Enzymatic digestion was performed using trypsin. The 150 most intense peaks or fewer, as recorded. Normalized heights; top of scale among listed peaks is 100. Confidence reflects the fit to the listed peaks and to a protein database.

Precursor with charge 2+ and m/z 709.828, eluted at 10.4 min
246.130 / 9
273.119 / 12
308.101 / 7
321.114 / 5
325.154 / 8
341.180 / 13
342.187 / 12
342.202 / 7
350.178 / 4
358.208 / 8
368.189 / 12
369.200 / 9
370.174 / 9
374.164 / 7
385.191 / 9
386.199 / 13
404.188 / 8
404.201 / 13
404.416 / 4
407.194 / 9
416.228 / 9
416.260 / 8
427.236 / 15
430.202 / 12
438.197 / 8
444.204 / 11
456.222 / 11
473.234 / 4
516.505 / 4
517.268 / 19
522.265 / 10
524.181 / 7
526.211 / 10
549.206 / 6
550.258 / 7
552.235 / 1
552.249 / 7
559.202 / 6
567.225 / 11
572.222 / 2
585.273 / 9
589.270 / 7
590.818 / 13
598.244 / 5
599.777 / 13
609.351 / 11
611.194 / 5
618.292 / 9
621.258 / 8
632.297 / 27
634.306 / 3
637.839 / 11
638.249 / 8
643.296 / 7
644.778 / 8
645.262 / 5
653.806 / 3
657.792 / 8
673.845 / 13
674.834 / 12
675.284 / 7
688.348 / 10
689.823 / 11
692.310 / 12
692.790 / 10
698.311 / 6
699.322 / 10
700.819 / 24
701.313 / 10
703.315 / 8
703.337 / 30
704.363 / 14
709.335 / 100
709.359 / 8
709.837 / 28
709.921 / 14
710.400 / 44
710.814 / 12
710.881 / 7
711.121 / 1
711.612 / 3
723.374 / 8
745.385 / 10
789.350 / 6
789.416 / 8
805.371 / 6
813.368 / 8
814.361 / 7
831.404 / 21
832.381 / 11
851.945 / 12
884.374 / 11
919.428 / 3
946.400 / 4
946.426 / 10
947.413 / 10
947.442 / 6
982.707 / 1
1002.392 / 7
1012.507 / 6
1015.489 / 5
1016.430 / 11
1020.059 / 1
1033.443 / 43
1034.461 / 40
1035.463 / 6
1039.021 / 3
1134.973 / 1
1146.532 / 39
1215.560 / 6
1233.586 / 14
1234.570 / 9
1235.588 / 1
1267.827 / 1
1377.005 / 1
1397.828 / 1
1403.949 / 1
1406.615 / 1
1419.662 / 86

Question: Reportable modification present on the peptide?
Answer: No, none.

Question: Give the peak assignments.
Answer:
273.119  b3
358.208  a4
368.189  b4-H2O
386.199  b4
404.188  y3
407.194  y7-H2O++
473.234  b5
517.268  y4
632.297  y5
698.311  b7-H2O
700.819  parent-H2O++
703.337  y6
813.368  y7-H2O
814.361  y7-NH3
831.404  y7
884.374  b9-H2O
946.426  y8
1015.489  b10
1016.430  y9-NH3
1033.443  y9
1146.532  y10
1215.560  y11-H2O
1233.586  y11

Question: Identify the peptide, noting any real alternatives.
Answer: ANSISDQADINDR
Confidence in the match: very strong, 99%

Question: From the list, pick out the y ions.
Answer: y3, y4, y5, y6, y7, y8, y9, y10 and y11.